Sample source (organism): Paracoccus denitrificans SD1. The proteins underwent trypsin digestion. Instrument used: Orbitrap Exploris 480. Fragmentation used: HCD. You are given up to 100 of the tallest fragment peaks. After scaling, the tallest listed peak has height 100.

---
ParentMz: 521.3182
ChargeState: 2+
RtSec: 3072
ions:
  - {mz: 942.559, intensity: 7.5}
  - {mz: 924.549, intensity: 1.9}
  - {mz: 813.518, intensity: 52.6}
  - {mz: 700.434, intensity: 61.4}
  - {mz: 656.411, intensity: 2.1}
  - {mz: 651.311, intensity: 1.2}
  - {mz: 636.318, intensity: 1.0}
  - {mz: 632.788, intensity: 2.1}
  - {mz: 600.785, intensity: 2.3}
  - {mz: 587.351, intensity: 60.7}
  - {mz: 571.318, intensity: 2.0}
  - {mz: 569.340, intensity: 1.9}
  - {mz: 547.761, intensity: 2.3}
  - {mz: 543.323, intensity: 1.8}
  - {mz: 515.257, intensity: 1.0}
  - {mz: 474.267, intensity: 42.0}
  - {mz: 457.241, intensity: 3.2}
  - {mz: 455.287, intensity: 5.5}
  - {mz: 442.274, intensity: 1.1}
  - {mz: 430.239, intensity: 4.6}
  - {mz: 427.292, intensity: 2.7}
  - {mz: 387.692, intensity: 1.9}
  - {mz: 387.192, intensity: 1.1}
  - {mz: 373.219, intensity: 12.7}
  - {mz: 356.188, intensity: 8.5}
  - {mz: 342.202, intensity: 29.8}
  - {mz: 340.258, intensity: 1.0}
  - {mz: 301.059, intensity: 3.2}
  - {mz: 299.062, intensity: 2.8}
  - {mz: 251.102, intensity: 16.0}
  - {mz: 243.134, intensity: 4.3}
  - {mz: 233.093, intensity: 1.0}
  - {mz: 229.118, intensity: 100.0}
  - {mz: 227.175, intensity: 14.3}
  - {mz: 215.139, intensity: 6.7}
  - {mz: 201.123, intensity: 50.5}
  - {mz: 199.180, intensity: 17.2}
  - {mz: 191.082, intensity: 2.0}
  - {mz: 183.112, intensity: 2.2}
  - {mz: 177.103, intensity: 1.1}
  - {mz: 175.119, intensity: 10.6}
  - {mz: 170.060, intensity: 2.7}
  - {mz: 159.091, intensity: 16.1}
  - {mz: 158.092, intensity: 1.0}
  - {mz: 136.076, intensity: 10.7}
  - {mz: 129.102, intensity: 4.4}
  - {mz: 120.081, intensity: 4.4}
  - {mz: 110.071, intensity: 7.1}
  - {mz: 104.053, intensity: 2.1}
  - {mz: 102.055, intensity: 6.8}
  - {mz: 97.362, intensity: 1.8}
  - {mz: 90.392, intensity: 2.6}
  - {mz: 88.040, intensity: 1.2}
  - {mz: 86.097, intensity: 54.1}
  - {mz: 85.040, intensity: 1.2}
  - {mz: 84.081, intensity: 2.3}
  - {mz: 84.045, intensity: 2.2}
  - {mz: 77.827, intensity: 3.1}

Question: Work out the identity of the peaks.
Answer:
175.119 → y1
373.219 → y3
474.267 → y4
587.351 → y5
700.434 → y6
813.518 → y7
942.559 → y8
229.118 → b2
342.202 → b3
455.287 → b4
158.092 → y1-NH3
457.241 → y4-NH3
569.340 → y5-H2O
924.549 → y8-H2O
201.123 → a2
427.292 → a4
199.180 → internal-IL-CO
215.139 → internal-IT
227.175 → internal-IL
243.134 → internal-EI
340.258 → internal-ILI
84.045 → imm(E-H2O)
86.097 → imm(L/I)
102.055 → imm(E)

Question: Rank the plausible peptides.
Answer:
* VEILITPTR (0.99)

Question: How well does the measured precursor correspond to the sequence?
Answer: m/z calculated: 521.3188. Resulting error: -1.1 ppm.

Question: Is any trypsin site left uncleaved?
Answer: Missed sites: 0.